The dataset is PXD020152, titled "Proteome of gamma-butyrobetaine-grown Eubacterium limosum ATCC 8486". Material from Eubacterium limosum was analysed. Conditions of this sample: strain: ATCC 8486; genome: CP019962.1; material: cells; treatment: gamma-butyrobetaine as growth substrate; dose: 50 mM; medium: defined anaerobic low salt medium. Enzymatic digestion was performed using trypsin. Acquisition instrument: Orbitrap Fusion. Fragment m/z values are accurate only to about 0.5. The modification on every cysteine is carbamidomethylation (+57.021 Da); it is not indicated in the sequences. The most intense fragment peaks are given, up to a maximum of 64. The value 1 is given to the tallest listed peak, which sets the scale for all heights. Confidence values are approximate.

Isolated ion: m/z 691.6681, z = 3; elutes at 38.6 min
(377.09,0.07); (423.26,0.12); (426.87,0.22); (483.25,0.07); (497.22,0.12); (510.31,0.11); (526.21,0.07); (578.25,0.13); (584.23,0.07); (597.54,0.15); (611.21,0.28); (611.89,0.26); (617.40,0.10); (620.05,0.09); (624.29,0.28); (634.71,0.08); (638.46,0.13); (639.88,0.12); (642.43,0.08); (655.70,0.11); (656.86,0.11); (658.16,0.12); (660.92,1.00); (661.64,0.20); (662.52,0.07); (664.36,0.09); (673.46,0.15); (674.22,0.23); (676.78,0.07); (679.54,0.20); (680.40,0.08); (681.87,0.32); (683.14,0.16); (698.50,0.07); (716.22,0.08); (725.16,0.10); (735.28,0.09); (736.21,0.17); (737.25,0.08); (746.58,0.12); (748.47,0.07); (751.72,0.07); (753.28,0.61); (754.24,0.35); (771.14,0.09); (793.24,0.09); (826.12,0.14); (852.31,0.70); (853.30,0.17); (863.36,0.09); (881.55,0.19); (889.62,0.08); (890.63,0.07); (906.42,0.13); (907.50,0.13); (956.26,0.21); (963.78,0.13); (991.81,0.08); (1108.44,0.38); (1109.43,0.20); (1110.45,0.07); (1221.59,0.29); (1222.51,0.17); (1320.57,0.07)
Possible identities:
1. FGMELTNISDIVENSEFK [99%]
Elemental formula: C91H141N21O32S
Theoretical neutral mass: 2071.9772 Da
Precursor mass error: +2.5 ppm
Matched intensity: 59%
Ions assigned:
* 377.09 = y6 2+
* 423.26 = y3
* 426.87 = y7 2+
* 483.25 = y8 2+
* 497.22 = b9 2+
* 510.31 = y4
* 578.25 = b5
* 584.23 = y10 2+
* 611.21 = b11 2+
* 624.29 = y5
* 660.92 = b12 2+
* 716.22 = b13-H2O 2+
* 735.28 = y6-H2O
* 748.47 = y13 2+
* 753.28 = y6
* 754.24 = y6 iso1
* 793.24 = b7
* 826.12 = b15 2+
* 852.31 = y7
* 853.30 = y7 iso1
* 881.55 = b16-H2O 2+
* 906.42 = b8
* 963.78 = y17 2+ or b17 2+
* 1108.44 = b10
* 1109.43 = b10 iso1
* 1221.59 = b11
* 1222.51 = b11 iso1
* 1320.57 = b12